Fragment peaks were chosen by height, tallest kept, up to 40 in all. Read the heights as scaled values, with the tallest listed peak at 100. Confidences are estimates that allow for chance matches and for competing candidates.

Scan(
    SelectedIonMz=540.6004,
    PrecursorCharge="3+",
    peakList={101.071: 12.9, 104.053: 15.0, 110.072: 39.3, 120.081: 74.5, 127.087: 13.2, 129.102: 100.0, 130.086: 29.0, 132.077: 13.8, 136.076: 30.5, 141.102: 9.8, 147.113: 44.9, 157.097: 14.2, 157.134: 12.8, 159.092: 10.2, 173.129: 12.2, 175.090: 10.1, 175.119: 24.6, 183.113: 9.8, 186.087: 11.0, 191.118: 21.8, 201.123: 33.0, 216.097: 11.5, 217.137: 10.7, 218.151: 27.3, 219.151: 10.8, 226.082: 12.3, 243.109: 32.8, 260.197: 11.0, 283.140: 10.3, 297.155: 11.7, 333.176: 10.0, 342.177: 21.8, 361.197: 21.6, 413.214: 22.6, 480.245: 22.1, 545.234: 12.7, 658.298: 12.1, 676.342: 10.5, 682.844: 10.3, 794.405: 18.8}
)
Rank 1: NQVAMNPANTVFDAK - confident, 99%
Mods: none; Chemical formula: C69H110N20O23S; Calculated mass: 1618.7773 Da; Intensity explained: 62%; Organism: Neurospora crassa; Order not shown by the fragments: N1-Q2, M5-N6, P7-A8, N9-V11
Assignments: imm(Q) (101.071), imm(M) (104.053), imm(F) (120.081), y1-H2O (129.102), y1-NH3 (130.086), y1 (147.113), int AN (186.087), y2-NH3 (201.123), int NT (216.097), y2 (218.151), b2-NH3 (226.082), b2 (243.109), int NPA (283.140), y3 (333.176), b3 (342.177), b4 (413.214), y4 (480.245), b6 (658.298), y7 (794.405)

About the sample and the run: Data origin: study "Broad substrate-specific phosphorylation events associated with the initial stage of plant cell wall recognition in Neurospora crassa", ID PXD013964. organism=Neurospora crassa. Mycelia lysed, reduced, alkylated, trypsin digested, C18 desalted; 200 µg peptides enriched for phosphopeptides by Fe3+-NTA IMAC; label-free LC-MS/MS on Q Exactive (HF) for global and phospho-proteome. Sample details: strain: FGSC 2489; genotype: wild type; medium: Vogel's salts, pre-grown on 2% sucrose; treatment: glucomannodextrins; dose: 2 mM; time: 2 minute. Protease for the digest: trypsin.